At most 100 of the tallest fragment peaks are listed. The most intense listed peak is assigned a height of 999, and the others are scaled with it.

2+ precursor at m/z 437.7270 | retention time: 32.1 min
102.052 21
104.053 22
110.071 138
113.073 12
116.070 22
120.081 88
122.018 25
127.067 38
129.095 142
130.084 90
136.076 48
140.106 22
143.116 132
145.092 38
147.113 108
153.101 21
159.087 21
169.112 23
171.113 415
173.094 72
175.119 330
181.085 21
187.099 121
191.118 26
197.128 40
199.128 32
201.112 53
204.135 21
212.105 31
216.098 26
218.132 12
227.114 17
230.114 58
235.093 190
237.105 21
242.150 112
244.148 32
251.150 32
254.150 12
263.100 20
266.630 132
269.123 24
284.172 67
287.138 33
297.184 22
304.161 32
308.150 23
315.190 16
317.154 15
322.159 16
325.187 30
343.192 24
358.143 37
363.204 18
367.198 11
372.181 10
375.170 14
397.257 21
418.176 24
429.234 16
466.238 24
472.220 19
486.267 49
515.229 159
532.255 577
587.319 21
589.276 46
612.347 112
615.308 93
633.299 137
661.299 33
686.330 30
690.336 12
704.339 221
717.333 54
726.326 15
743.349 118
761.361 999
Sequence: IGATPMER - firm, 99%
PTMs: none | Molecular formula: C36H63N11O12S | Error: +1.8 ppm | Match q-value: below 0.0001 | Source protein: Heterogeneous nuclear ribonucleoprotein M (HNRNPM, A0A8V1AIA0) | Location: 604-611 | Protein's organism: Gallus gallus | Measured neutral mass: 873.439 Da | Residues whose order the peaks leave open: P5-M6
Annotation: imm(M) 104.053, a2 143.116, b2-H2O 153.101, b2 171.113, y1 175.119, int GAT-H2O 212.105, int GAT 230.114, b3 242.150, y4++ 266.630, y2-NH3 287.138, y2 304.161, y5-H2O++ 308.150, y5++ 317.154, b4-H2O 325.187, int PME 358.143, y7-H2O++ 372.181, y3-NH3 418.176, y4-NH3 515.229, y4 532.255, y5 633.299, y6-H2O 686.330, y6 704.339, y7-H2O 743.349, y7 761.361

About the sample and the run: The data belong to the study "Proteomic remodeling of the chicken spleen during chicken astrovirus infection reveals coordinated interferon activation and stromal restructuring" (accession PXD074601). Organism(s): Gallus gallus. Sample details: strain: specific-pathogen-free White Leghorn; material: spleen; time: 4 days post-infection. Digested with trypsin. Acquisition instrument: Q Exactive.